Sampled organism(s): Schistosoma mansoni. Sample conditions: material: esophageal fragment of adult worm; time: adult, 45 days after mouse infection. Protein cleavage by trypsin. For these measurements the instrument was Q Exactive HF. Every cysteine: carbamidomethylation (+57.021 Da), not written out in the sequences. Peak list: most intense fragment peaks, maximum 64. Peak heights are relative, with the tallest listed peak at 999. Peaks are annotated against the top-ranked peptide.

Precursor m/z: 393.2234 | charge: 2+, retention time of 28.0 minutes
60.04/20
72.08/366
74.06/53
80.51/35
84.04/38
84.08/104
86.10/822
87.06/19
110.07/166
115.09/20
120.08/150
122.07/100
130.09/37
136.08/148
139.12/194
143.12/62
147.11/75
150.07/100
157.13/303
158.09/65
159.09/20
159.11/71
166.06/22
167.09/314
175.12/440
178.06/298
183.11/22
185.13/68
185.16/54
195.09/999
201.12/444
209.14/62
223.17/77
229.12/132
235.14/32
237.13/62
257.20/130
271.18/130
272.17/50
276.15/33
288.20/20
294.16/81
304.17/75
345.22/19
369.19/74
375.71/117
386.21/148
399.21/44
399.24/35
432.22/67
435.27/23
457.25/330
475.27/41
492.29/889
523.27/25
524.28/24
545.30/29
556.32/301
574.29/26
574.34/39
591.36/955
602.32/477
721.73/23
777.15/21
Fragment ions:
- b2, 195.09
- y5, 591.36
- y4, 492.29
- Imm-L/I, 86.10
- y1, 175.12
- Imm-V, 72.08
- a2, 167.09
- Imm-H, 110.07
- Imm-F, 120.08
- y2-NH3, 271.18
- b3, 294.16
- int VGF, 304.17
- y1-NH3, 158.09
- int HV, 237.13
- int HV-CO, 209.14
- y4-NH3, 475.27
- y5-NH3, 574.34
- b3-H2O, 276.15
- y3, 435.27
- y2, 288.20
Proposed peptide: GHVGFIR - 99%
Modified residues: none; Chemical formula: C36H56N12O8; Mass error: -2.7 ppm; Explained intensity: 56%; Backbone bonds with an ion: 5 of 6; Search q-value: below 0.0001; Measured neutral mass: 784.432 Da; Residues the ladder does not order: G1-H2